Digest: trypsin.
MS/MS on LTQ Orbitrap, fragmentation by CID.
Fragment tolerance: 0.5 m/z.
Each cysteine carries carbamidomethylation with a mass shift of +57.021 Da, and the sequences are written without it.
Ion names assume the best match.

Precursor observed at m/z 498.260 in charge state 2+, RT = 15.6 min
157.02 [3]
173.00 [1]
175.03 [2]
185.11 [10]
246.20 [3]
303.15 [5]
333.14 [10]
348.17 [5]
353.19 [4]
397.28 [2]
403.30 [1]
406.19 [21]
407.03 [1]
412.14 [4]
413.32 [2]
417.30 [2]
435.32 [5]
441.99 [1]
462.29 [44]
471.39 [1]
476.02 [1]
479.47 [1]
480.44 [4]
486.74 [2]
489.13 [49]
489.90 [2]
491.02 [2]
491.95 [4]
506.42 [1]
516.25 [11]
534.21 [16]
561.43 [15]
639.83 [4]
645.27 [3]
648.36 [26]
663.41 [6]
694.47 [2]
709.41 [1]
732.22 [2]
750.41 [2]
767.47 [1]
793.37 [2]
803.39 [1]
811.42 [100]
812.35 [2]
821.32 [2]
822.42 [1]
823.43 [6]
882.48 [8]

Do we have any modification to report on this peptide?
Modifications to report: none.

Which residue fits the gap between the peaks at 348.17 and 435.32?
A difference of 87.15 is observed; it matches serine (S), residue mass 87.03.

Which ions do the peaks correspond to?
y2 246.20; y3 333.14; y4 462.29; y5 561.43; y6 648.36; y7 811.42; y7++ 406.19; y8 882.48; b2 185.11; b3 348.17; b4 435.32; b5 534.21; b6 663.41; b7 750.41; b4-H2O 417.30; b5-H2O 516.25; b6-H2O 645.27; prec-H2O++ 489.13; y7 isotope 812.35

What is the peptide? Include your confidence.
IAYSVESAR, 99%

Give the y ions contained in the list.
y2, y3, y4, y5, y6, y7 and y8.